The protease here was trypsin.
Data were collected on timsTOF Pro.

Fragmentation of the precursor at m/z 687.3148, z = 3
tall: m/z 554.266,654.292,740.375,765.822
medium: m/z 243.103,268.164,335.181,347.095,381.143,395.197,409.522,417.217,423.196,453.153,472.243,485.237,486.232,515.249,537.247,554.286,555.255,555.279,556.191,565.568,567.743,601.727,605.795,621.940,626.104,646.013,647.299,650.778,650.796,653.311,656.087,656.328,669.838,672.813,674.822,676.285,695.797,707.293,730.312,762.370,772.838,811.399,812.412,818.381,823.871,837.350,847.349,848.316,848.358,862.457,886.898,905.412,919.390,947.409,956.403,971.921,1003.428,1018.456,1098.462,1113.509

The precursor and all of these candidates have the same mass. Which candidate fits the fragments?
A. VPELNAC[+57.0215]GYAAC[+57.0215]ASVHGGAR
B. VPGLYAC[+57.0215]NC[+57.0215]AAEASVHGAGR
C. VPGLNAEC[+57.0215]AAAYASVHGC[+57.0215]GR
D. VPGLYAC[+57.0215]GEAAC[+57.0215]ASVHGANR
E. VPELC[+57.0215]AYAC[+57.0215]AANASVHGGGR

D
b and y ions that find a matching peak: 0 for A, 3 for B, 1 for C, 10 for D and 2 for E.

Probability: 0.99
Fragment assignments:
268.164,internal PGL
417.217,y4
486.232,y9^2+
537.247,y5-NH3
554.286,y5
621.940,y18^3+
654.292,y19^3+
730.312,y14^2+
740.375,y7
765.822,y15^2+
811.399,y8
818.381,b8
847.349,y16^2+
947.409,b9
971.921,y19-H2O^2+
1018.456,b10
1113.509,y11